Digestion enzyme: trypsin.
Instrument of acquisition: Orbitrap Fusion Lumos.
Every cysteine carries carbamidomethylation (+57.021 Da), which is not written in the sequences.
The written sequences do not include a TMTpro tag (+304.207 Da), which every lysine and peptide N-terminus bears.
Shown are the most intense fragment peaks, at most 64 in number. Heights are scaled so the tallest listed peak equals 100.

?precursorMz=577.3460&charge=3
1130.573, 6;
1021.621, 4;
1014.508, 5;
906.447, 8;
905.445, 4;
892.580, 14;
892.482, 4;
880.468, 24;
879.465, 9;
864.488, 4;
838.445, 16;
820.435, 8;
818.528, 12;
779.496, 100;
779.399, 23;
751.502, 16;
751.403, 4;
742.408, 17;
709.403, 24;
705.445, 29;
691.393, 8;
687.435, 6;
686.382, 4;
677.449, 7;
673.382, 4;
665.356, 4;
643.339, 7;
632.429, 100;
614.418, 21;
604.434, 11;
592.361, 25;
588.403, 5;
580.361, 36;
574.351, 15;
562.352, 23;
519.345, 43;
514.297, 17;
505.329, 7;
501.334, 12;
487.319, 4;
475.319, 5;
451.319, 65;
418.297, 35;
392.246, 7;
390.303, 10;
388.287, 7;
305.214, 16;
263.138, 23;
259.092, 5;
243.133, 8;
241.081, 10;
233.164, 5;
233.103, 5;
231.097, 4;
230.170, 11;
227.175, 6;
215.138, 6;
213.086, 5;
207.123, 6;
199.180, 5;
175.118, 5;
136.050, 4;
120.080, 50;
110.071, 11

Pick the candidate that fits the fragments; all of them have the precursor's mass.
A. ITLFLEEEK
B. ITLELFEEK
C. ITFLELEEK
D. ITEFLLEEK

A, i.e. ITLFLEEEK. Matches among the b and y ions: 10 for A, 7 for B, 7 for C and 6 for D.

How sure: 0.99
Explained peaks:
120.080: immonium F
215.138: internal-TL
231.097: internal-EE-CO
241.081: internal-EE-H2O
243.133: internal-LE
259.092: internal-EE
305.214: tag ion
390.303: a1+
418.297: b1+
451.319: y1+
501.334: b2-H2O+
519.345: b2+
562.352: y2-H2O+
580.361: y2+
604.434: a3+
614.418: b3-H2O+
632.429: b3+
691.393: y3-H2O+
709.403: y3+
751.502: a4+
779.496: b4+
820.435: y4-H2O+
838.445: y4+
892.580: b5+
1021.621: b6+
Likely also present: LSSLIILM(ox)PHHVEPLER [z=4] - y1+ 175.118, b2+ 505.329, y4+ 514.297, b3+ 592.361, y5+ 643.339, b4+ 705.445, y6+ 742.408, b5+ 818.528, y7+ 879.465